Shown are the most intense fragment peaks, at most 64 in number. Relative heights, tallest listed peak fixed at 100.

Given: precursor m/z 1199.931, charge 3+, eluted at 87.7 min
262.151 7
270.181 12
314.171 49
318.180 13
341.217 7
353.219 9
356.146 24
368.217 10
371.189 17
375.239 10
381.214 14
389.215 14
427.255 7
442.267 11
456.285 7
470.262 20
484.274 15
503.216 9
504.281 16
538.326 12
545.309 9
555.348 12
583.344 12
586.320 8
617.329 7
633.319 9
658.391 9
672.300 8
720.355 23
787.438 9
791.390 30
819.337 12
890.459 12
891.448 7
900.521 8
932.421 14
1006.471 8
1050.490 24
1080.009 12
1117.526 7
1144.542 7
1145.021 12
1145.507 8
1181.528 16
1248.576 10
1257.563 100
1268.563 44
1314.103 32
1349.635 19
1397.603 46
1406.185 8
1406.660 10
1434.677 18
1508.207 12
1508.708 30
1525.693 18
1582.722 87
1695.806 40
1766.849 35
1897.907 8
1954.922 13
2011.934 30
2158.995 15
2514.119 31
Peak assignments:
1257.563: y23++
1582.722: y14
314.171: b3
1397.603: y12
1268.563: y11
1695.806: y15
1766.849: y16
1314.103: y24++
2514.119: y23
791.390: y7
1508.708: y28++ M+1
2011.934: y19
356.146: int(PEE)
1050.490: y9
720.355: y6
1349.635: y25++
1525.693: y13
1434.677: y27++
1181.528: y10
504.281: y4
484.274: b5
2158.995: y20
318.180: int(FGL)
1954.922: y18
1508.207: y28++
890.459: y8
583.344: b6
270.181: int(LGV)
555.348: a6
1080.009: y20++
375.239: y3
1248.576: y23-H2O++
503.216: int(PEEF)
787.438: b8
633.319: y5
1006.471: y19++
1406.185: y26++
1897.907: y17
900.521: b9
1144.542: y21++
456.285: a5
262.151: y2
427.255: b4
Putative peptide: LAELGVFGLALPEEFGGMALGKESMC[Carbamidomethyl]VASEELSR, very strong, 99%
Formula: C157H253N39O51S3
Calculated mass: 3596.7565 Da
Explained intensity: 81%
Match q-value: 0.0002
From protein: Acyl-CoA dehydrogenase domain-containing protein (HYPDE_23628, N0B796)
Position in protein: 213-246
Observed mass: 3596.771 Da
Order taken from the database: L1-E3, P12-E13, S33-R34

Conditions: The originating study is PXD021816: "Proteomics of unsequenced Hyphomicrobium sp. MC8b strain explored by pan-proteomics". Source organism: Hyphomicrobium sp. MC8b. Differential label-free shotgun proteomics of the unsequenced dichloromethane-degrading bacterium Hyphomicrobium sp. MC8b grown with dichloromethane or methanol as sole carbon source (five biological replicates each in the study), searched against a pan-proteome database of 13 Hyphomicrobium genomes. The aim was to identify proteins needed for dichloromethane degradation, notably the DcmA dehalogenase. Conditions of this sample: strain: MC8b; material: cells; medium: mineral minimal medium; time: exponential phase; genome: PRJEB40967. The proteins underwent trypsin digestion. What were the spectra measured on? Q Exactive HF.